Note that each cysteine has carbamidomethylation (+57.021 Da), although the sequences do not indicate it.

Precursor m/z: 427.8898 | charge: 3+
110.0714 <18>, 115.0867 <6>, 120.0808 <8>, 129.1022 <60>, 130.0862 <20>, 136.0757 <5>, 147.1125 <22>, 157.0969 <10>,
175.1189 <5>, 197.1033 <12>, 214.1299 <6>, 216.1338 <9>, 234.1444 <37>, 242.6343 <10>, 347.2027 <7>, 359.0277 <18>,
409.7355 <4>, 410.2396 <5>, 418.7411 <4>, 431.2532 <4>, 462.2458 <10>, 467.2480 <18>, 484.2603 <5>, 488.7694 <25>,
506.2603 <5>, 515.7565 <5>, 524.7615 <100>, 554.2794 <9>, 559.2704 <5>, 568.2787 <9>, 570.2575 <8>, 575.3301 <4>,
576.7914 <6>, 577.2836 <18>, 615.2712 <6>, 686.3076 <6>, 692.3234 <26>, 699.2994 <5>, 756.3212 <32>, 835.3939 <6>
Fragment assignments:
y_1	147.1125
y_2	234.1444
b_2	214.1299
b_4	462.2458
b_5	575.3301
b_7 2+	409.7355
b_8 2+	467.2480
b_9 2+	524.7615
b_10 2+	568.2787
y_1-H2O	129.1022
y_1-NH3	130.0862
y_2-H2O	216.1338
b_2-NH3	197.1033
b_9-H2O 2+	515.7565
b_10-H2O 2+	559.2704
Imm-F	120.0808
Potential peptides:
  GRFTISRDDSK: low
  GRFTLSRDDSK: low
Leucine and isoleucine cannot be told apart here.
Observed mass: 1280.648 Da

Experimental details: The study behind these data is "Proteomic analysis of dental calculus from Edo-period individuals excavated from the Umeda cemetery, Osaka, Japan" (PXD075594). Sample conditions: organism: Homo sapiens; material: dental calculus (archaeological). Digested with trypsin. Spectra were recorded on Q Exactive Plus using HCD fragmentation.